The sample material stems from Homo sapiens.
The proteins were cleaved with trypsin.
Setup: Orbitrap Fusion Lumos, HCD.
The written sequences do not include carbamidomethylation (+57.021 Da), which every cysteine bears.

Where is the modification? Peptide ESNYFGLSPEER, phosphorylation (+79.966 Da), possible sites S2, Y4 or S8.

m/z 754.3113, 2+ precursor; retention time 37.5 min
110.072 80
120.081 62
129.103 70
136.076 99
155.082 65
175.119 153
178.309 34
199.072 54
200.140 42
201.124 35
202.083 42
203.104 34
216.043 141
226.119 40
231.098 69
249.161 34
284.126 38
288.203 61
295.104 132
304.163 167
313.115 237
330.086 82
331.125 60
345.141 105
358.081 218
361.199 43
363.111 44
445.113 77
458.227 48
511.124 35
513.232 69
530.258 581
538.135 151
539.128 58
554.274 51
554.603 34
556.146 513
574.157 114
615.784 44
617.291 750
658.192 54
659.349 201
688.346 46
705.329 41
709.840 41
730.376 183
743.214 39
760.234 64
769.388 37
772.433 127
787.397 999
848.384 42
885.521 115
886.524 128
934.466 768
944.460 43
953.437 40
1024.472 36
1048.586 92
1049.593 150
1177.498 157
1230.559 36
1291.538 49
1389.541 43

The evidence from b3 at 331.125, y9 at 1177.498 and y10 at 1291.538 fits Y4 and not S2. The fragment evidence, y5 at 617.291, y7 at 787.397 and y8 at 934.466, agrees with Y4 but not with S8. The modification is on Y4: ESNY[+79.9663]FGLSPEER.

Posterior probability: 99%
Annotated peaks: 120.081: imm. F | 136.076: imm. Y | 175.119: y1 | 199.072: b2-H2O | 201.124: int LS | 202.083: int SN | 216.043: imm. Y(ph) | 304.163: y2 | 313.115: b3-H2O | 330.086: int NY[+79.9663]-CO | 331.125: b3 | 358.081: int NY[+79.9663] | 445.113: int SNY[+79.9663] | 513.232: y4-NH3 | 530.258: y4 | 556.146: b4-H2O | 574.157: b4 | 617.291: y5 | 705.329: parent-H3PO4²⁺ | 730.376: y6 | 760.234: b6-H2O | 769.388: y7-H2O | 787.397: y7 | 934.466: y8 | 1177.498: y9 | 1291.538: y10